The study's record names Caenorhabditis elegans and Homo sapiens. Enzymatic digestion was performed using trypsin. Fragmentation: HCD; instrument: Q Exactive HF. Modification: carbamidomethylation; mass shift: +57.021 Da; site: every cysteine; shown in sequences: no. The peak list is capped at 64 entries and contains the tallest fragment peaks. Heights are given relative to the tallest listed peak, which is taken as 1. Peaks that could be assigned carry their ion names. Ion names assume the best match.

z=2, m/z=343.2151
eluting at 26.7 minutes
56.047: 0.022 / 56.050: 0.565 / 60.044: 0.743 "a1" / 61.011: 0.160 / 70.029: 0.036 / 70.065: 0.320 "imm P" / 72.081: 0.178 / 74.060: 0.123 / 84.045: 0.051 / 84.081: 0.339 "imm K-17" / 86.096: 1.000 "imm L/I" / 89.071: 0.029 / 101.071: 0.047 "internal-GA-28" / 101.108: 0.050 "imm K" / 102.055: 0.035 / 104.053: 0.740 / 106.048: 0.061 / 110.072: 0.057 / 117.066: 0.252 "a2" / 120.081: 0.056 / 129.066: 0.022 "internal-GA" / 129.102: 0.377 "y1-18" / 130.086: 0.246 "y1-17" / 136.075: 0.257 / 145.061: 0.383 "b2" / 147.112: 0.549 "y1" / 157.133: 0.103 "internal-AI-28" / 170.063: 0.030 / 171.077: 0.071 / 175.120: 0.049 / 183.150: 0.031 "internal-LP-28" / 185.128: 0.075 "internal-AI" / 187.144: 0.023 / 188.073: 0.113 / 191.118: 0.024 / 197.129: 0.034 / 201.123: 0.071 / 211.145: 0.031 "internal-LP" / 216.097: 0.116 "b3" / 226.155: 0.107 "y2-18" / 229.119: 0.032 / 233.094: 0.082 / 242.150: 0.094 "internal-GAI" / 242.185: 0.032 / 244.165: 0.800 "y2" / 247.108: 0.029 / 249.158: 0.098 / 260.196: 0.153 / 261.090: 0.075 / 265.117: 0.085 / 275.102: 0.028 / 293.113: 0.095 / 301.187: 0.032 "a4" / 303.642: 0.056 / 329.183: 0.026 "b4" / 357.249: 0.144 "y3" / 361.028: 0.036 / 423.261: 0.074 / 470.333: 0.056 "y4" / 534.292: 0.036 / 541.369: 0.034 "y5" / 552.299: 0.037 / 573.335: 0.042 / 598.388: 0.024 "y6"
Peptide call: SGAILPK (secure)
Modified residues: none
Monoisotopic mass: 684.4170 Da
Share of listed intensity explained: 61%
Backbone bonds with an ion: 6 of 6
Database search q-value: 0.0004
Taxon: Homo sapiens